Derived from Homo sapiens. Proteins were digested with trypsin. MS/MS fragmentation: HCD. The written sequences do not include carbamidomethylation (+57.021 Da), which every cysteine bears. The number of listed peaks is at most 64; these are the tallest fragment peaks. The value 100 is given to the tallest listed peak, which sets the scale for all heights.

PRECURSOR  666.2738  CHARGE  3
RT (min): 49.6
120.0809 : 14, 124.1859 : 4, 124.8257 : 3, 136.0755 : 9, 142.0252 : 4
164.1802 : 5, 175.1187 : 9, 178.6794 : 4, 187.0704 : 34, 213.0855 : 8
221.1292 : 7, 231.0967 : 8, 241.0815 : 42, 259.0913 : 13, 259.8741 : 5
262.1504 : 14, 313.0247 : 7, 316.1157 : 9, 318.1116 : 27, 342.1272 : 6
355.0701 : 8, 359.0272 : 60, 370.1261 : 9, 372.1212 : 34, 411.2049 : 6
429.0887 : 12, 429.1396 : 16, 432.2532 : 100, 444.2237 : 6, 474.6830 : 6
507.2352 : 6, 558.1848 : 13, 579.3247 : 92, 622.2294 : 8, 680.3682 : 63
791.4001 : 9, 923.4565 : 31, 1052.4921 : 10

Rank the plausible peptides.
1) (-17.03)-QEMGEEEEENETFGLSR	confident

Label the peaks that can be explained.
432.2532 = y4; 579.3247 = y5; 680.3682 = y6; 241.0815 = b2; 372.1212 = b3; 187.0704 = internal GE; 923.4565 = y8; 318.1116 = internal EMG; 429.1396 = b4; 262.1504 = y2; 120.0809 = immonium F; 259.0913 = internal EE; 558.1848 = b5; 1052.4921 = y9; 316.1157 = internal GEE; 791.4001 = y7-H2O; 175.1187 = y1; 213.0855 = a2; 231.0967 = internal ET

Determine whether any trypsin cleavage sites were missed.
No, none.

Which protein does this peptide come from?
Nexilin (NEXN, Q0ZGT2), residues 413 to 429.

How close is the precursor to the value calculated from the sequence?
The error is -0.4 ppm relative to the theoretical m/z of 666.2741.